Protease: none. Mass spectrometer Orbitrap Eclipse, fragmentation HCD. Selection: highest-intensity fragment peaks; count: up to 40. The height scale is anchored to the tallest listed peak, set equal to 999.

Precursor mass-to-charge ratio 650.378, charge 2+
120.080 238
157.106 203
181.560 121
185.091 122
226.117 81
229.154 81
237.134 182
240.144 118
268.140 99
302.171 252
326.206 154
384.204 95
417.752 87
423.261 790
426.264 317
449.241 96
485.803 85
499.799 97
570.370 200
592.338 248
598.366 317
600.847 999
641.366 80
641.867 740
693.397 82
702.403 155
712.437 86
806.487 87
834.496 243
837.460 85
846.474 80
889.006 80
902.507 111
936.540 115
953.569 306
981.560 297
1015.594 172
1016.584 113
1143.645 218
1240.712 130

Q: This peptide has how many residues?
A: It has 11 residues.

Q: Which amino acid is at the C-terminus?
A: That is valine (V).

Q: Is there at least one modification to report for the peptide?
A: No, nothing to report.

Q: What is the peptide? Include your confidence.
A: RQLSLPRFPSV - 99%

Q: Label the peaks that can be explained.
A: 120.08: imm. F, 185.09: int(PS), 268.14: b2-NH3, 302.17: y3, 417.75: b7-NH3(2+), 426.26: b7(2+), 449.24: y4, 499.80: b8(2+), 570.37: a5, 598.37: b5, 641.37: prec-H2O(2+), 641.87: prec-NH3(2+), 702.40: y6, 834.50: b7-NH3, 902.51: y8, 981.56: b8-NH3, 1015.59: y9, 1143.65: y10

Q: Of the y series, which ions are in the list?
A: y3, y4, y6, y8, y9 and y10.

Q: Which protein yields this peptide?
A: Proline-rich protein 4 (PRR4, Q16378), residues 100 to 110.